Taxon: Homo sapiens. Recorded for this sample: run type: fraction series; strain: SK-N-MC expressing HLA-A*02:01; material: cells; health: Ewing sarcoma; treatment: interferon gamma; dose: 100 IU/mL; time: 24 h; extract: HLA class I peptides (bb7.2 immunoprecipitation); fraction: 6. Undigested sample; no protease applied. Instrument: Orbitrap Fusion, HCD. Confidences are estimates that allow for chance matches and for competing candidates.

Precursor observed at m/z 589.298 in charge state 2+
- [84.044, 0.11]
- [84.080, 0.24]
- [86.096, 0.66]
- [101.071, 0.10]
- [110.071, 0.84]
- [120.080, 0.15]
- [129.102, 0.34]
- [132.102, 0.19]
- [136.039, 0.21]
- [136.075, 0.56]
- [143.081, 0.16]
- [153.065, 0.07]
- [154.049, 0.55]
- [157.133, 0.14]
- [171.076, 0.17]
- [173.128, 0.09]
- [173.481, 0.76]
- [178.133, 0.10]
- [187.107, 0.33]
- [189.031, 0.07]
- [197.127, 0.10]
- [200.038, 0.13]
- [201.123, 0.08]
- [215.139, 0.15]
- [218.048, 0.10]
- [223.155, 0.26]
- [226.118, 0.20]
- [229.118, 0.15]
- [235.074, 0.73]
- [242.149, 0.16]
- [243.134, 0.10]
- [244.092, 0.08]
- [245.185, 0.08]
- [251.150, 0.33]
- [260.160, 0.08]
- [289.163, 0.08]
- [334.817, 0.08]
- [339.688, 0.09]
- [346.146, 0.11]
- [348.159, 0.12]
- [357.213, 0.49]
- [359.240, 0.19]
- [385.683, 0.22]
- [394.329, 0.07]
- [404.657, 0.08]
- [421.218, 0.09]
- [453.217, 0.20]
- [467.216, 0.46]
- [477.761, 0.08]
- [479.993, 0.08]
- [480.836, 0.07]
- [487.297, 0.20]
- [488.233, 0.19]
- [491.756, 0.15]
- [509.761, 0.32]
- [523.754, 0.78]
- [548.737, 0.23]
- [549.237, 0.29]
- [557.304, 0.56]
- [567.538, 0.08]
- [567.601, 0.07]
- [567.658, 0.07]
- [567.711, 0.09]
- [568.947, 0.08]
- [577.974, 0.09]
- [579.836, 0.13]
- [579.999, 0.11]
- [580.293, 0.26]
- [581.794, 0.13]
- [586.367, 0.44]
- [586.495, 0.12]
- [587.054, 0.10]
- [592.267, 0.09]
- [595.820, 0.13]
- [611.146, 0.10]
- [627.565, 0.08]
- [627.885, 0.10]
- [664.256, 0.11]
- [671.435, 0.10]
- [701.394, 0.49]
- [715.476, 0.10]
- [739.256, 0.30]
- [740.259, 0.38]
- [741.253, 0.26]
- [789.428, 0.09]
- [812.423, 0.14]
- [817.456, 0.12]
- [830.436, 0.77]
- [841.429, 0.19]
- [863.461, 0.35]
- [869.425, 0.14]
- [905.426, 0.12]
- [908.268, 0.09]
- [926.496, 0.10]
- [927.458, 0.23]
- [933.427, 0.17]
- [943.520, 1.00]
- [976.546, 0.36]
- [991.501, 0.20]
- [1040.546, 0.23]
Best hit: SM(+15.99)LEDVQRAL
Match confidence: near certain
Next best: none found
Modified residues: oxidation on M2
Intensity explained: 30%
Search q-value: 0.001
Taxon: Homo sapiens
Observed mass: 1176.581 Da
Ions assigned:
* 132.102 = y1+
* 359.240 = y3+
* 487.297 = y4+
* 586.367 = y5+
* 701.394 = y6+
* 830.436 = y7+
* 943.520 = y8+
* 235.074 = b2+
* 348.159 = b3+
* 488.233 = b8++
* 523.754 = b9++
* 812.423 = y7-H2O+
* 926.496 = y8-NH3+
* 171.076 = b2-CH4SO+
* 580.293 = parent-H2O++
* 84.044 = Imm-E-H2O
* 86.096 = Imm-L/I
* 101.071 = Imm-Q